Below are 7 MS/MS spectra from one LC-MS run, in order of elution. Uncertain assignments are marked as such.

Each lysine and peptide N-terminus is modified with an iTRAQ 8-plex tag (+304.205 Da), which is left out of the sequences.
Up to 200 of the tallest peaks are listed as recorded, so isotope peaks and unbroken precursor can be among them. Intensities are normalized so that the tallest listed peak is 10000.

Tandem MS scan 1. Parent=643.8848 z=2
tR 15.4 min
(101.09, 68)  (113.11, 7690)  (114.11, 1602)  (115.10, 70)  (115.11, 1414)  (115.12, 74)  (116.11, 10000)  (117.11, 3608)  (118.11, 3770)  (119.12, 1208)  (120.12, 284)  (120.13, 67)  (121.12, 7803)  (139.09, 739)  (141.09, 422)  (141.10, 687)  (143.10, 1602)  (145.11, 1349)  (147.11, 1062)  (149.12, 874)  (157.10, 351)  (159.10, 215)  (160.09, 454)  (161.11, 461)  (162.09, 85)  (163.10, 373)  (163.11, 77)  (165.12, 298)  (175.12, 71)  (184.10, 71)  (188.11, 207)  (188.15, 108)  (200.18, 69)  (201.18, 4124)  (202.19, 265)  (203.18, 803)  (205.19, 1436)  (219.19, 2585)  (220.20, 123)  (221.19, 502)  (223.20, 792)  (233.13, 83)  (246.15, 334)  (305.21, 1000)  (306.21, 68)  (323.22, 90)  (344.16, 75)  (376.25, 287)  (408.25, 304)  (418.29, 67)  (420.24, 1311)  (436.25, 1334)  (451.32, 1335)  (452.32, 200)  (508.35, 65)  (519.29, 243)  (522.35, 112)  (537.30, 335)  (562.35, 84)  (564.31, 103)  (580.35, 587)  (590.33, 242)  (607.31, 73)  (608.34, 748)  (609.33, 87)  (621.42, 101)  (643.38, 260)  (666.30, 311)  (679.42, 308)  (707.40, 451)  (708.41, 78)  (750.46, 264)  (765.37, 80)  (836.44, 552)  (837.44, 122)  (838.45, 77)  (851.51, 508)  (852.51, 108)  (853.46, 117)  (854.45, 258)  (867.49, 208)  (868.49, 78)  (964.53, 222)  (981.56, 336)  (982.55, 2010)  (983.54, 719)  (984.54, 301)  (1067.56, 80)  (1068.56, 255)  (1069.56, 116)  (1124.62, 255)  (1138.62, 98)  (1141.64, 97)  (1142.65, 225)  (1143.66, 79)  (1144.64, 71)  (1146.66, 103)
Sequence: no confident match

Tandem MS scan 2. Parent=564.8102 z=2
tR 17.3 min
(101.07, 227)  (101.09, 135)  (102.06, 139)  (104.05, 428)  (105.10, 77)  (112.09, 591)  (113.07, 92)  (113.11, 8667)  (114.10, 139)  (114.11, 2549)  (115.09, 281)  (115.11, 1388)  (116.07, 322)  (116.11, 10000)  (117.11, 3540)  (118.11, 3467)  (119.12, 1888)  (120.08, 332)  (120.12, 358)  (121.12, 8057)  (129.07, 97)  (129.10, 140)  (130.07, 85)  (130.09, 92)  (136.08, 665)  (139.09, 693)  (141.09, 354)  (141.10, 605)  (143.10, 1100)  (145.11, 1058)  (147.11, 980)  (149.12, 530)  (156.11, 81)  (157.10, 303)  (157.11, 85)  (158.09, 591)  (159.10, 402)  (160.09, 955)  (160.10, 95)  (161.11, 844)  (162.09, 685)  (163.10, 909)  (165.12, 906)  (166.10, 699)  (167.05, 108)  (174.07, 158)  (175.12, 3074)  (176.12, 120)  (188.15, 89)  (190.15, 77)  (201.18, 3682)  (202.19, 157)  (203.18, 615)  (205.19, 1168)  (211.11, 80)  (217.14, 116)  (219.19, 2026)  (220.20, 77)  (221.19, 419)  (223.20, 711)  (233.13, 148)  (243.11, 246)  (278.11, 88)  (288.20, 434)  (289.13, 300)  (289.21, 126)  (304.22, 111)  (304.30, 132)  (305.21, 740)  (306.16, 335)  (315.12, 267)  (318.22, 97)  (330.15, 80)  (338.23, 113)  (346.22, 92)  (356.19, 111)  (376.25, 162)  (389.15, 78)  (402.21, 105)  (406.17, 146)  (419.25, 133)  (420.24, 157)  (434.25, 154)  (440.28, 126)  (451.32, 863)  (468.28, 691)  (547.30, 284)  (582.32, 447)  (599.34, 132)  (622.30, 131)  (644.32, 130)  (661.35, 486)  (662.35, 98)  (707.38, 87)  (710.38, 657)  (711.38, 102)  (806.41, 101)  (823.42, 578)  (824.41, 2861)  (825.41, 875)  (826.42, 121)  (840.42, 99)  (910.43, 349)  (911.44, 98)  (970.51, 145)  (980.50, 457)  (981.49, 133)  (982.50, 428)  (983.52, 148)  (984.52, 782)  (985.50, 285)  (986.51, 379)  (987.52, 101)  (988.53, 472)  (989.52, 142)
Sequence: unidentified

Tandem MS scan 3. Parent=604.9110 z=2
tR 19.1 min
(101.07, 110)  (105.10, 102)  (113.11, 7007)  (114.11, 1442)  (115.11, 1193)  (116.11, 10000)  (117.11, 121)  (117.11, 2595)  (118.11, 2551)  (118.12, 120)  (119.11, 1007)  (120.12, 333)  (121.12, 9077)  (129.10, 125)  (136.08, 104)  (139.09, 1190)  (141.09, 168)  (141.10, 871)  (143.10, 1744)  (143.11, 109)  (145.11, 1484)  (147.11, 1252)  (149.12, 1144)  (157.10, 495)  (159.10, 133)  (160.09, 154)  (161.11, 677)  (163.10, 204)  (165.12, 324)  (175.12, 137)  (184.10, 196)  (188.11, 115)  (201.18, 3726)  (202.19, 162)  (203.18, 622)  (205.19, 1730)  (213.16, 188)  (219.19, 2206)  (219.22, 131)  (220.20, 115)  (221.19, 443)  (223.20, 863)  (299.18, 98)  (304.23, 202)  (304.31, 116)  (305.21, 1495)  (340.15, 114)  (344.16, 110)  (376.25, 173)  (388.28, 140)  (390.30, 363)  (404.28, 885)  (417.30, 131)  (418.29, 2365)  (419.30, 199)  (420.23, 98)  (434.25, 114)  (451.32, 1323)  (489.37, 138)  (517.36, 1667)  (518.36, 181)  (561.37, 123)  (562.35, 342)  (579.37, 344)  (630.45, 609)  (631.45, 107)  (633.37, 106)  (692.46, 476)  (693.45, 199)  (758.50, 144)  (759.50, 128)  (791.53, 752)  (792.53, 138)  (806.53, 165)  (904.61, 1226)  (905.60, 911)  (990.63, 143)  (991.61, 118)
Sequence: not identified

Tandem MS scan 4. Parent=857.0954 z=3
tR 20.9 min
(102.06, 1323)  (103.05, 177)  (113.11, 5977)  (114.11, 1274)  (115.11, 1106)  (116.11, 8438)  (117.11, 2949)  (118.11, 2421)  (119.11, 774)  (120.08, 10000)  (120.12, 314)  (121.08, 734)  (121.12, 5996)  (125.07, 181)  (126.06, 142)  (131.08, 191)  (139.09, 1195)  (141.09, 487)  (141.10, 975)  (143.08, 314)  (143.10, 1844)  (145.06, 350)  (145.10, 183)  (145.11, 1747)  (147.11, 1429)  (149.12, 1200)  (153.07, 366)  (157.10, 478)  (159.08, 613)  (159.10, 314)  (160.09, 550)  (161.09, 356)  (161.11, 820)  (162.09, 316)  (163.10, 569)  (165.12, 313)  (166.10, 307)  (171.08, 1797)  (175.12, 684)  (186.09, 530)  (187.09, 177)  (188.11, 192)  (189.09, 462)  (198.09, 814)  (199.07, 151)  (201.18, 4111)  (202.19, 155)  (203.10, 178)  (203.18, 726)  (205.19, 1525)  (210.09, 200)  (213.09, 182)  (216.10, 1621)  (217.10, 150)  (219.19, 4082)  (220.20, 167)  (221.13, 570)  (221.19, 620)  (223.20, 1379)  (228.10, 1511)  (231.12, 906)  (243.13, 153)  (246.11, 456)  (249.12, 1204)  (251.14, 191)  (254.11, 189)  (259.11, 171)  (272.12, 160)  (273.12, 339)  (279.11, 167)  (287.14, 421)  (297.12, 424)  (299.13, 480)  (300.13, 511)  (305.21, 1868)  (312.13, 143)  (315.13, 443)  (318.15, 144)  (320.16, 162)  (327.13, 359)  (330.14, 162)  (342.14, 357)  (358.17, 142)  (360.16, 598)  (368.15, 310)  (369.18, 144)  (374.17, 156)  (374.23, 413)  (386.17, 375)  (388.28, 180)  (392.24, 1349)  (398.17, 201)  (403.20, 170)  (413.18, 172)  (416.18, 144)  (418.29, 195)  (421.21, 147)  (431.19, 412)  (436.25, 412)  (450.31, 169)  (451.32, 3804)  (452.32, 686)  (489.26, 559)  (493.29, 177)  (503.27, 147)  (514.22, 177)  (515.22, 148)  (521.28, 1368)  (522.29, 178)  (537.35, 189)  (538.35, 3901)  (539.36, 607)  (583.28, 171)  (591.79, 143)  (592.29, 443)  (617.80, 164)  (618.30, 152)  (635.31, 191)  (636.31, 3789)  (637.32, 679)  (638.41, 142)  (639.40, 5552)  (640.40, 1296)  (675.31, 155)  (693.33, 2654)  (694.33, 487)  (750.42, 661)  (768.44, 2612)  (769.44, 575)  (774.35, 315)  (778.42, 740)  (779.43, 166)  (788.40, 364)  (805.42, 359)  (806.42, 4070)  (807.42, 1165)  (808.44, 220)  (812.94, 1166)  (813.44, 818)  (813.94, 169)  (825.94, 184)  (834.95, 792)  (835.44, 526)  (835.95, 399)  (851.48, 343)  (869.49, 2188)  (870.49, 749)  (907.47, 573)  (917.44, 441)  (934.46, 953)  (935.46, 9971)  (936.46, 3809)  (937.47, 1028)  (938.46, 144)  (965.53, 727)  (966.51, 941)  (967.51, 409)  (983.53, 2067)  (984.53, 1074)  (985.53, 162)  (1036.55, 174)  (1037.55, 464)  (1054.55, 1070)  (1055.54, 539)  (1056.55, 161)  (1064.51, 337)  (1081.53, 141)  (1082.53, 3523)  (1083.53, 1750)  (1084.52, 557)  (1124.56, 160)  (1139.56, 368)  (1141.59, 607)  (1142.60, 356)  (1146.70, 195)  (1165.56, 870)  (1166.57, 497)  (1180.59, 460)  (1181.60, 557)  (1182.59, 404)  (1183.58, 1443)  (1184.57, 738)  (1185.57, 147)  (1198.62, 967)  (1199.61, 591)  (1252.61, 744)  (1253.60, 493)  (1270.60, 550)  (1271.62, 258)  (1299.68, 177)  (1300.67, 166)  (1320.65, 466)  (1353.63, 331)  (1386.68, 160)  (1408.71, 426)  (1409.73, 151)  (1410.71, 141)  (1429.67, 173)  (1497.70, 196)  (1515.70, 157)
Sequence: no confident match
A peptide near this m/z would explain some peaks: SENGLEFTSTGSANTETSK (3+, m/z 856.76): y1 451.32, b2 521.28, y2 538.35, y3 639.40, y4 768.44, y5 869.49, y6 983.53, b8 1182.59, y9 1198.62, y10 1299.68

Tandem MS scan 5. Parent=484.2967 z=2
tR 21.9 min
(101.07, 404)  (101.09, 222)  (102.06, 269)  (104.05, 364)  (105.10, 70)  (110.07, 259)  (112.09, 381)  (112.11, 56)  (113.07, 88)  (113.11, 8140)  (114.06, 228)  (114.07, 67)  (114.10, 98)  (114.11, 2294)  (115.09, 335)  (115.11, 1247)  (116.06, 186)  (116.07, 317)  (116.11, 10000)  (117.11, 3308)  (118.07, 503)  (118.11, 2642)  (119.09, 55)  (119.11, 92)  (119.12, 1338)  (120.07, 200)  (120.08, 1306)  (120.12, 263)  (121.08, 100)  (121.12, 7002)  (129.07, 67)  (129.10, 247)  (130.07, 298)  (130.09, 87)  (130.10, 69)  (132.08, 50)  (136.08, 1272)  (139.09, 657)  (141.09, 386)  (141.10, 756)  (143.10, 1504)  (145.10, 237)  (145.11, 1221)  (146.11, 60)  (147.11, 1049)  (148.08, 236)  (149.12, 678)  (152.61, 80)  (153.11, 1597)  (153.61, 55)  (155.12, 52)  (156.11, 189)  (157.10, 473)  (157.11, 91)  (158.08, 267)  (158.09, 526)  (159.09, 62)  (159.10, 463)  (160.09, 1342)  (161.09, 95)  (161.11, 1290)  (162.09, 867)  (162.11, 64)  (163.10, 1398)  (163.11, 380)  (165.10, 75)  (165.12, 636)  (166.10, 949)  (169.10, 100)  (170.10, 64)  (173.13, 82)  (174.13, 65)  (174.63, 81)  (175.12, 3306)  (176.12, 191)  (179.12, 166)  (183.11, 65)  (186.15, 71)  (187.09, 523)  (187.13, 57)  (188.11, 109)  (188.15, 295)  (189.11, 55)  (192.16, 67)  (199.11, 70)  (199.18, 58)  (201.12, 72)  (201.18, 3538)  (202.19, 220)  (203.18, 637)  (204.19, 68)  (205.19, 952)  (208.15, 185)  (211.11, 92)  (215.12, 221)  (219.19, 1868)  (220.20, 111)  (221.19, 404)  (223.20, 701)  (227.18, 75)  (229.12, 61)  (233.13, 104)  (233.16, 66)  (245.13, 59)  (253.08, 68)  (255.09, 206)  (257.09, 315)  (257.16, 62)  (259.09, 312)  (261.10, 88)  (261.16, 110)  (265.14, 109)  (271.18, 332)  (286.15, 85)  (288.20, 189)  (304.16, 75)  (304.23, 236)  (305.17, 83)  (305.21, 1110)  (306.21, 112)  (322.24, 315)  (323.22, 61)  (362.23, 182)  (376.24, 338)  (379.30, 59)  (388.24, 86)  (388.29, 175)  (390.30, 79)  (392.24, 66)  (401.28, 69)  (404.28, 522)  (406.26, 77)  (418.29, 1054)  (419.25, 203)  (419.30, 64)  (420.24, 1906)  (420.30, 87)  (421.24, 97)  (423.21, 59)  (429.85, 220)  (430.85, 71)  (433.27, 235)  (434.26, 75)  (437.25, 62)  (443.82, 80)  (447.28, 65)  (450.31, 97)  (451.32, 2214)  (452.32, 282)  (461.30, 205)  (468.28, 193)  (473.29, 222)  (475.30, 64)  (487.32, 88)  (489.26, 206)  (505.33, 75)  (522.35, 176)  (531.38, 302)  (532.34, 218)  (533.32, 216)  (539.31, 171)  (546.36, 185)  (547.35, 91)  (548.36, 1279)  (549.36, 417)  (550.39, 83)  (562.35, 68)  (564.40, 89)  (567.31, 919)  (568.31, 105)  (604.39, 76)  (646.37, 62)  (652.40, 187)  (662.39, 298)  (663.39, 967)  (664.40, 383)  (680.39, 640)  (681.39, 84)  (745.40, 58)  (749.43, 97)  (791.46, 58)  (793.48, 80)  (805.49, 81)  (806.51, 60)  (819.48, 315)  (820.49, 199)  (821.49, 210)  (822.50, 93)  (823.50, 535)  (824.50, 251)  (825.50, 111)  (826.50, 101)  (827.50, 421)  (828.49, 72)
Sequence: unassigned

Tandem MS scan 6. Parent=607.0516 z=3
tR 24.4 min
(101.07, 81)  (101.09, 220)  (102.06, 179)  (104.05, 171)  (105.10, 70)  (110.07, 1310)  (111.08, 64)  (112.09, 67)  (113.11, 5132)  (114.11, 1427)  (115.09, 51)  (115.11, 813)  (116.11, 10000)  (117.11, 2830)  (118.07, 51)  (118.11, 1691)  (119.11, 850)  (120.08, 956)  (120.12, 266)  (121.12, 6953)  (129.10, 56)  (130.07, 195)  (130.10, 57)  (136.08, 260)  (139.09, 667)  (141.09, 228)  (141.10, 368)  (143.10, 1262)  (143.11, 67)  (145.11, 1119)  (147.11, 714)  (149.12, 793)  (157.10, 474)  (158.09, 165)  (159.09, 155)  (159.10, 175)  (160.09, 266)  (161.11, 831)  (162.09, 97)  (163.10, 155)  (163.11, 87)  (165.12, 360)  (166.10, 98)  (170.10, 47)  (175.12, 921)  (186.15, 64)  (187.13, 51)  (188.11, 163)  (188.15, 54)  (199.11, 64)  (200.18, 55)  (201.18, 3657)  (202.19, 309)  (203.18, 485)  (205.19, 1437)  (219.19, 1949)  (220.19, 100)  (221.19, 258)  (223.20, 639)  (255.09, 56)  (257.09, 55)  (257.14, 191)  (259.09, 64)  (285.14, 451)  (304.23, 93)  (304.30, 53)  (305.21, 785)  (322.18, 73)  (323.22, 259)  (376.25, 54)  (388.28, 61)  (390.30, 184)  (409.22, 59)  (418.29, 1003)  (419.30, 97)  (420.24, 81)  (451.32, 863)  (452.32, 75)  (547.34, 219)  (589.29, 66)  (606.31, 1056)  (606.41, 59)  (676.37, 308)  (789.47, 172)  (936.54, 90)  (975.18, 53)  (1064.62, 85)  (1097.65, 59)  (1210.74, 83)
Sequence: IEEIFKK
Confidence: tentative, 40%
Competing matches: IEELFKK [tentative, 40%]; anything else [doubtful, 20%]
Peak identities (first sequence):
ion	m/z
reporter ion	116.11
reporter ion	121.12
reporter ion	113.11
reporter ion	117.11
reporter ion	118.11
reporter ion	114.11
b1	418.29
y1	451.32
reporter ion	119.11
reporter ion	115.11
whole tag	305.21
b3	676.37
reporter ion	120.12
b2	547.34
a1	390.30
immonium E	102.06
b4	789.47
b1 M+1	419.30
b5	936.54

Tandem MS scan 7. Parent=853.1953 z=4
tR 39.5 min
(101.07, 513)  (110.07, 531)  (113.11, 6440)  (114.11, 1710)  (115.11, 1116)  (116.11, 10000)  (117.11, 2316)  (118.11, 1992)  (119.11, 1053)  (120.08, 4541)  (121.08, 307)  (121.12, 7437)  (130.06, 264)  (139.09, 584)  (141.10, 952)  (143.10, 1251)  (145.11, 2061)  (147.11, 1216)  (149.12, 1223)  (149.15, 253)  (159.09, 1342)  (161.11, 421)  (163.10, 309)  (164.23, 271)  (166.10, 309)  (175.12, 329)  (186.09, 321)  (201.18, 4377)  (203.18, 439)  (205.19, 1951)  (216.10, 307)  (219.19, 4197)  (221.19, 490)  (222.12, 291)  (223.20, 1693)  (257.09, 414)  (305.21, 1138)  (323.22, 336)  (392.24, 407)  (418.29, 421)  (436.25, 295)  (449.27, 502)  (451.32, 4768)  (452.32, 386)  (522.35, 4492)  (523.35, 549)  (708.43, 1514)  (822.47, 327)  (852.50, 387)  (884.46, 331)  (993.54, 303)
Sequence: unidentified

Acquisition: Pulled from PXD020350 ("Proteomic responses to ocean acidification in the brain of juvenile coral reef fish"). The sample under study is from Acanthochromis polyacanthus. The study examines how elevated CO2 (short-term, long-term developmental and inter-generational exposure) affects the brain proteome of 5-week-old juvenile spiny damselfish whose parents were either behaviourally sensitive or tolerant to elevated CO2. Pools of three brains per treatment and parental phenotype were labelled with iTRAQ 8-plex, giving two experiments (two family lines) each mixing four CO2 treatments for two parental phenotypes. Recorded for this sample: material: whole brain; time: juvenile, 5 weeks old; extract: protein, tryptic peptides, SCX fractionated; mixed channels: control and elevated CO2 (short-term, long-term, inter-generational) for sensitive and tolerant parental phenotypes. The protease used was trypsin. Instrument for these spectra: Q Exactive HF.